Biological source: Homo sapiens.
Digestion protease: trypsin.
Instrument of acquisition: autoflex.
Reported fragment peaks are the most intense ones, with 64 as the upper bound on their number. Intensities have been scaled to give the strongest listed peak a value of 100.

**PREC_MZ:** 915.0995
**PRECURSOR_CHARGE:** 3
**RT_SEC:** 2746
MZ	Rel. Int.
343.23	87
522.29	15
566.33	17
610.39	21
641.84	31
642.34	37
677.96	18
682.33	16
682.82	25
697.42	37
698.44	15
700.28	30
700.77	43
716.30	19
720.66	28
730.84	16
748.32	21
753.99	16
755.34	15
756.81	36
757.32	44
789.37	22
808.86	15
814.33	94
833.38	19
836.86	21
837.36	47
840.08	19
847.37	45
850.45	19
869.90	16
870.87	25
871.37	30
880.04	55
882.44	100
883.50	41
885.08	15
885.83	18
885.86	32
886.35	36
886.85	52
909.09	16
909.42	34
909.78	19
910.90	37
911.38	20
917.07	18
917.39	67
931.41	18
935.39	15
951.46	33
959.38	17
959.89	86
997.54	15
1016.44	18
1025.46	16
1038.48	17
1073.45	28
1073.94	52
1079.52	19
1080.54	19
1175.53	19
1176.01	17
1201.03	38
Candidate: KPPAPPS(ph)PVQSQS(ph)PSTNWSPAVPVK
Reliability: 0.75
Alternatives: KPPAPPS(ph)PVQS(ph)QSPSTNWSPAVPVK, probability 0.20
Source protein: Serine/arginine repetitive matrix protein 1 (SRRM1, Q8IYB3); Protein positions: 763-787; Precursor neutral mass: 2742.277 Da
Marked peaks for the first candidate: 343.23 y3 | 610.39 y6 | 641.84 y12(2+) | 642.34 y12(2+)+i | 682.33 b13-98(2+) | 697.42 y7 | 730.84 b14-98(2+) | 755.34 b7 | 789.37 y14(2+) | 814.33 b15-18(2+) | 882.44 parent-98(3+) | 883.50 y8 | 909.09 parent-18(3+) | 909.42 parent-17(3+) | 951.46 b9 | 997.54 y9 | 1079.52 b10 | 1175.53 y21(2+) | 1201.03 b22(2+)